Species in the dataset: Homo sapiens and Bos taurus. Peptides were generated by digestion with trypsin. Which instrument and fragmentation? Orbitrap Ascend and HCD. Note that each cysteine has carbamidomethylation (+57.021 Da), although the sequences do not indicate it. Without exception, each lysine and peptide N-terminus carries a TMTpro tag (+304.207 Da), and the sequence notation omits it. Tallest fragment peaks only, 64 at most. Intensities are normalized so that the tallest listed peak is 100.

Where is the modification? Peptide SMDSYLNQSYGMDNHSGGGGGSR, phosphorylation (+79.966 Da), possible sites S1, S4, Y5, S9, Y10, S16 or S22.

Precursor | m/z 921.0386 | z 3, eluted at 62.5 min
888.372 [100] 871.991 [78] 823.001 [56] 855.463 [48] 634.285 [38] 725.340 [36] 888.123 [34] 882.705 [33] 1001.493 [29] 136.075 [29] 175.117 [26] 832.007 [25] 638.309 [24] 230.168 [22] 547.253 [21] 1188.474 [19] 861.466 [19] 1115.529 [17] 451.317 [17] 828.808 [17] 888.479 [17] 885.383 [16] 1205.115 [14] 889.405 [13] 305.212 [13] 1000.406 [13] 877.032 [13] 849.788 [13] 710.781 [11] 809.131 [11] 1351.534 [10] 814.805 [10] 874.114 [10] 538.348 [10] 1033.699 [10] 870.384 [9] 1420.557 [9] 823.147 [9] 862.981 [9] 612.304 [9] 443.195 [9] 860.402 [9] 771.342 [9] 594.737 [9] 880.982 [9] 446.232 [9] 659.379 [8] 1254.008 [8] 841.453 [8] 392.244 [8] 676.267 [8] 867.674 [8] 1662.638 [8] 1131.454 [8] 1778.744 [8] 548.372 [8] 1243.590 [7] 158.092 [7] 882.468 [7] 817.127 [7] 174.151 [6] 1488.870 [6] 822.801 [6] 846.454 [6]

The observation of y14(2+) at 676.267 and y14 at 1351.534 is consistent with S9 and inconsistent with Y10. What is seen for b6 at 1001.493, b7 at 1115.529 and b8 at 1243.590 fits S9 and does not fit Y5. S9 accounts for b4 at 725.340, b6 at 1001.493 and b7 at 1115.529, which S4 cannot do. Modified at S9: SMDSYLNQS(+79.97)YGMDNHSGGGGGSR.

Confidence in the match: 0.99
Peak assignments: 888.372 parent-98(3+); 634.285 y8; 725.340 b4; 1001.493 b6; 136.075 immonium Y; 175.117 y1; 638.309 b3; 547.253 y7; 1188.474 y13; 1115.529 b7; 885.383 y10; 305.212 whole tag; 1000.406 y11; 710.781 y15-98(2+); 1351.534 y14; 870.384 b5-18; 1420.557 y15-98; 443.195 y10(2+); 771.342 y9; 594.737 y13(2+); 392.244 b1; 676.267 y14(2+); 1662.638 y17-98; 1131.454 y12; 1778.744 b13-98; 1243.590 b8; 158.092 y1-17